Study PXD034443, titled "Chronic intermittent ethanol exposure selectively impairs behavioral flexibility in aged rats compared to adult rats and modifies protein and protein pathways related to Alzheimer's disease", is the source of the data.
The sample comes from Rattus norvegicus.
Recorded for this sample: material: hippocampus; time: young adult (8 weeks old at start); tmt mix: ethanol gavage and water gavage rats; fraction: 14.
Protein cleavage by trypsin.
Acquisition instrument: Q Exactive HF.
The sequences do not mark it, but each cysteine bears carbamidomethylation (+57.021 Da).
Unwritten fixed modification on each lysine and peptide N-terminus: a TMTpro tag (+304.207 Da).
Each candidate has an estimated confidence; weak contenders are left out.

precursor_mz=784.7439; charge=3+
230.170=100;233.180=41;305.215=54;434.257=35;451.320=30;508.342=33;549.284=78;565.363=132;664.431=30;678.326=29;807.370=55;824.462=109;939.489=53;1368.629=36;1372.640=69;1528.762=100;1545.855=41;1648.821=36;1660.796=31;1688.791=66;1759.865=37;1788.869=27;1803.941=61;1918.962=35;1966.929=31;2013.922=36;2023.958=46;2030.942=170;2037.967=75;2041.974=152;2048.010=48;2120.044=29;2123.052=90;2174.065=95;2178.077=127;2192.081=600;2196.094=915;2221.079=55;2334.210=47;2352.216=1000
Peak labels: 305.215: tag ion, 434.257: b1, 451.320: y1, 508.342: y2, 549.284: b2, 565.363: y3, 664.431: y4, 678.326: b3, 807.370: b4, 824.462: y5, 939.489: y6, 1528.762: b8, 1545.855: y9, 1660.796: a9, 1688.791: b9, 1803.941: y11, 1918.962: y12, 2352.216: parent
Plausible peptides:
* EDEESSKDCVGGK	99%
Theoretical neutral mass: 2351.2096 Da
Precursor error: +0.1 ppm
Cleavages seen: 10 of 12
Taxon: Rattus norvegicus